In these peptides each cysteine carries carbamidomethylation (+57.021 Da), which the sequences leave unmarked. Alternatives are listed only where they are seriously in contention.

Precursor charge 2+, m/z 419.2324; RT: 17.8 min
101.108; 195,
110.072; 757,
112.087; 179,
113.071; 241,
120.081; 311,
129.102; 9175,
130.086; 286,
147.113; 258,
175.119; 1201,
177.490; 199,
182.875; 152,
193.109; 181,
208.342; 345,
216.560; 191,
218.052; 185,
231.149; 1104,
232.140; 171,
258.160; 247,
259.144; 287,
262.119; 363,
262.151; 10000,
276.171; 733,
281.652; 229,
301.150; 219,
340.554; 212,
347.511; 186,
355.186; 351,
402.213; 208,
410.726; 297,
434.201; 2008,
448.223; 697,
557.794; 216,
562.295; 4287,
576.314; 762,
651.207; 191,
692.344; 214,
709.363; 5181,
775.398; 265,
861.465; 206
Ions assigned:
175.119: y1
262.151: y2
434.201: y4
562.295: y5
281.652: y5^2+
709.363: y6
355.186: y6^2+
276.171: b2
231.149: b4^2+
576.314: b5
258.160: b2-H2O
259.144: b2-NH3
101.108: a1
301.150: KGD internal
448.223: FKGD internal
112.087: immonium R-NH3
120.081: immonium F
Candidate peptides: {"KFKGDSR": 0.99}
Theoretical neutral mass: 836.4505 Da; Mass error: -0.2 ppm; Matched intensity: 66%; Order not fixed by the main ion series: none

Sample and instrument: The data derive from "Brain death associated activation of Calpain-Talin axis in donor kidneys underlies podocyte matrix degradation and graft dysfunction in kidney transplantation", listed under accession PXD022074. The specimen is from Homo sapiens. The sample: run type: fraction series; material: kidney cortex biopsy, pooled; fraction: gel slice 13. Proteins were digested with trypsin. Data acquired on Q Exactive HF.